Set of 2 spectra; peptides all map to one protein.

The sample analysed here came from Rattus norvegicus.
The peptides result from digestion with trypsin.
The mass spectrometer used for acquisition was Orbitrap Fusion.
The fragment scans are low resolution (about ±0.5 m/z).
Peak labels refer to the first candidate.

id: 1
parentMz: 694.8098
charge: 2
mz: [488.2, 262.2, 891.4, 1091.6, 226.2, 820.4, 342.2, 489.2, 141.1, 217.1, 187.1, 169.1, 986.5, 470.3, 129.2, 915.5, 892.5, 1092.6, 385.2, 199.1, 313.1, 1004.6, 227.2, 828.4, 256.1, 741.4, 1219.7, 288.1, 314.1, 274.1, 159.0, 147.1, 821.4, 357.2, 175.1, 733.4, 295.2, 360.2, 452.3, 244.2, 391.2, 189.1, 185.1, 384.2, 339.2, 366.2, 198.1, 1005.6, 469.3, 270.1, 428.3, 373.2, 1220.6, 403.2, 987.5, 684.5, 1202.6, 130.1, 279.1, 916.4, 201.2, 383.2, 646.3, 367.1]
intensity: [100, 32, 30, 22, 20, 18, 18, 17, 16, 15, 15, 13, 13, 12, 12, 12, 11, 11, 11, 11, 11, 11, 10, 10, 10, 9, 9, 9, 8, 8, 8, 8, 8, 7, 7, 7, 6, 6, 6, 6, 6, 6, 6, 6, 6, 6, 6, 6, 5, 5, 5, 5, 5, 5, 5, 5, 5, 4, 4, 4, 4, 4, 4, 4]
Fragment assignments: y1 147.1, y2 262.2, y3 391.2, y4 488.2, y6 684.5, y7 741.4, y8 828.4, y9 915.5, y10 986.5, y12 1202.6, b2 187.1, b3 274.1, b4 403.2, y1-H2O 129.2, y2-H2O 244.2, y3-H2O 373.2, y4-H2O 470.3, b2-H2O 169.1, b3-H2O 256.1, b4-H2O 385.2, a2 159.0, y4 isotope 489.2, y9 isotope 916.4, y10 isotope 987.5
Sequence: ADSEASSGPVPEDK (0.99)

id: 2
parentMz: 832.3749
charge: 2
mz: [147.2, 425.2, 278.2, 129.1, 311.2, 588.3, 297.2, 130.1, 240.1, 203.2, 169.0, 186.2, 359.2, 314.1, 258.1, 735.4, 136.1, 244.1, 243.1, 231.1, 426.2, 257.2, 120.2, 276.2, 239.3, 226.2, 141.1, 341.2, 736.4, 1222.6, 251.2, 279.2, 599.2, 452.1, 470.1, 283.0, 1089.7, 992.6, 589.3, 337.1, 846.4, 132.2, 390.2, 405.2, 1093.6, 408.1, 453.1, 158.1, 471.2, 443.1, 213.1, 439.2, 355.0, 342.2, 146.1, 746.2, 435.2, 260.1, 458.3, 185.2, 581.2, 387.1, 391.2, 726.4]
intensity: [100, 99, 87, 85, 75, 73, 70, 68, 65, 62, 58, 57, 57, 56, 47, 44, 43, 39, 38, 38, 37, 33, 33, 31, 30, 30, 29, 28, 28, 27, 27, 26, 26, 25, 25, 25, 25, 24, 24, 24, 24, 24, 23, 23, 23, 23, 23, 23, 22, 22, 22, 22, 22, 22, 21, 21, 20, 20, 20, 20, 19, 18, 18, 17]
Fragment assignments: y1 147.2, y2 278.2, y3 425.2, y4 588.3, y5 735.4, y7 992.6, y8 1093.6, y9 1222.6, b2 186.2, b3 314.1, y1-H2O 129.1, y2-H2O 260.1, y3-NH3 408.1, y6-NH3 846.4, b2-NH3 169.0, b3-NH3 297.2, a2 158.1, Imm-F 120.2, Imm-Y 136.1, y3 isotope 426.2, y4 isotope 589.3, y5 isotope 736.4
Sequence: ANQQETEQFYFMK (0.99)

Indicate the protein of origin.
SLIT-ROBO Rho GTPase-activating protein 1 (Srgap1, F1M287).

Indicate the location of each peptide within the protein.
ANQQETEQFYFMK (430-442), ADSEASSGPVPEDK (814-827).

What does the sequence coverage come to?
Coverage = 27/1085 residues = 2%.